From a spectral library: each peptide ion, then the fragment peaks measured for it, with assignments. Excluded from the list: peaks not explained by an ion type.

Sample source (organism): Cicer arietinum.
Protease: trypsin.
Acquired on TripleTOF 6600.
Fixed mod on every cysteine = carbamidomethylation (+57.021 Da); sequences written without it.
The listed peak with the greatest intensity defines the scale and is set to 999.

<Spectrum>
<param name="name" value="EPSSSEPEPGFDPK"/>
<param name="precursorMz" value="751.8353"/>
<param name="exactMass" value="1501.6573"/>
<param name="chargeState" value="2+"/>
<mz_array>129.104 209.091 244.165 296.121 359.187 381.175 383.151 417.177 643.277 660.342 886.433 997.471 1015.460 1084.482 1102.526 1189.535 1276.578</mz_array>
<intensity_array>120 160 954 240 160 80 240 839 360 719 999 120 160 33 80 44 162</intensity_array>
<ion>"y1-H2O" "b2-H2O" "y2" "b3-H2O" "y3" "internal PEPG" "b4-H2O" "internal PGFD" "internal PEPGFD" "y6" "y8" "y9-H2O" "y9" "y10-H2O" "y10" "y11" "y12"</ion>
</Spectrum>
Estimated confidence: 0.99

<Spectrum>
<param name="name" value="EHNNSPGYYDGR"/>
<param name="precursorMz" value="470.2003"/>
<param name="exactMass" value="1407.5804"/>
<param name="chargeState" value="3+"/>
<mz_array>136.075 137.081 232.138 249.099 255.619 337.156 347.163 477.185 495.187 510.229 582.224 673.300 718.292 719.269 730.318 736.301 827.369 882.346</mz_array>
<intensity_array>999 48 582 93 140 93 140 93 93 888 353 326 93 108 792 466 355 140</intensity_array>
<ion>"imm. Y" "imm. Y M+1" "y2" "b2-H2O" "y4++" "y5++" "y3" "b4-H2O" "b4" "y4" "b5" "y5" "b7-H2O" "b7-NH3" "y6" "b7" "y7" "b8-NH3"</ion>
</Spectrum>
Estimated confidence: 0.99

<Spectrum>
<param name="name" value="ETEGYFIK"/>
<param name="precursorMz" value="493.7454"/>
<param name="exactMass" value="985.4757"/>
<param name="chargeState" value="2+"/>
<mz_array>120.080 130.087 136.079 147.113 187.073 213.086 260.201 399.154 407.271 570.330 627.343 709.270 738.384 756.402</mz_array>
<intensity_array>500 699 500 599 300 500 699 500 605 200 999 200 100 999</intensity_array>
<ion>"imm. F" "y1-NH3" "imm. Y" "y1" "internal EG" "b2-H2O" "y2" "b4-H2O" "y3" "y4" "y5" "b6-H2O" "y6-H2O" "y6"</ion>
</Spectrum>
Estimated confidence: 0.99

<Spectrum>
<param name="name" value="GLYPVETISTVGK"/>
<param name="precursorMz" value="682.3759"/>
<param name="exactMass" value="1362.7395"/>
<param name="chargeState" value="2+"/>
<mz_array>129.103 136.074 147.111 171.113 204.135 334.175 404.253 515.797 604.372 705.404 817.442 834.460 933.516 1030.574</mz_array>
<intensity_array>117 922 176 117 234 117 117 351 192 351 117 472 293 999</intensity_array>
<ion>"y1-H2O" "imm. Y" "y1" "b2" "y2" "b3" "y4" "y10++" "y6" "y7" "y8-NH3" "y8" "y9" "y10"</ion>
</Spectrum>
Estimated confidence: 0.99

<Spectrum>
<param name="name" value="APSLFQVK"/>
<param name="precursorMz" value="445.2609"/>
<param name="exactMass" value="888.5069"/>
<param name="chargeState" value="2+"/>
<mz_array>129.102 130.086 141.102 169.096 246.181 276.135 341.219 352.212 357.214 369.214 374.241 375.201 389.221 409.743 521.307 634.393 703.416 704.396 721.425 743.418 800.471 818.484</mz_array>
<intensity_array>40 26 302 188 72 125 33 26 46 26 86 33 33 977 506 238 86 20 999 33 26 184</intensity_array>
<ion>"y1-H2O" "y1-NH3" "a2" "b2" "y2" "internal FQ" "a4" "y6-H2O++" "y3-NH3" "b4" "y3" "internal FQV" "internal LFQ" "y7++" "y4" "y5" "y6-H2O" "y6-NH3" "y6" "b7" "y7-H2O" "y7"</ion>
</Spectrum>
Estimated confidence: 0.99